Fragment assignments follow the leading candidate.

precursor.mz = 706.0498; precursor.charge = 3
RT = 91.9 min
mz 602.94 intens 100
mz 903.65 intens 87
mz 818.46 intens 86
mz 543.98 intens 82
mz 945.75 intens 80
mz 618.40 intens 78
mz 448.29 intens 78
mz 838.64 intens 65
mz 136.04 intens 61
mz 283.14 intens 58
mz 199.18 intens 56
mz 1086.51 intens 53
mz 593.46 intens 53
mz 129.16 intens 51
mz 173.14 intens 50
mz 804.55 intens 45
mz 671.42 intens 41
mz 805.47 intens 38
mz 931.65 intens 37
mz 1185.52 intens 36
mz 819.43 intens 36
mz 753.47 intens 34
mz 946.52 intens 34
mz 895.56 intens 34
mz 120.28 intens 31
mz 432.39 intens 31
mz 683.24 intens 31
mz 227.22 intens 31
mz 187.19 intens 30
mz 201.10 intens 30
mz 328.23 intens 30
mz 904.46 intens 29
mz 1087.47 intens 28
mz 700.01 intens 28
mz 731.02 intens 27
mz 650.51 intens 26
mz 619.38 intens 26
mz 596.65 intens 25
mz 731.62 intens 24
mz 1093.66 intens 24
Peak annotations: 448.29 = y4; 618.40 = y6 +GL; 818.46 = y8 +SL; 931.65 = y9 +I; 731.02 = y14++; 1086.51 = b10; 543.98 = b10++; 1185.52 = b11 +V; 593.46 = b11++; 129.16 = y1-H2O; 700.01 = p-H2O+++; 120.28 = immonium F; 619.38 = y6 13C; 819.43 = y8 13C; 1087.47 = b10 13C
Proposed peptides:
#1 KIPCDVTEAEVISLGLPFGK 90%
Modified residues: none | Mass error: -0.5 ppm | Cleavages seen: 6 of 19 | Source protein: Polypyrimidine tract-binding protein 3 (Ptbp3, Q8BHD7) | Taxon: Mus musculus | Observed mass: 2115.128 Da | Residues whose order the peaks leave open: K1-V6, T7-E10, S13-L14, G15-L16, P17-K20

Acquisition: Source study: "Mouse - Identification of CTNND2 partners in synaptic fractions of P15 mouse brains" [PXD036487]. Species sampled: Mus musculus. The sample: strain: Swiss; material: brain synaptic membrane fraction; time: postnatal day 15. Protein digestion was performed with trypsin. Spectra from Orbitrap Fusion, fragmentation method HCD. Fragment tolerance: 0.5 m/z.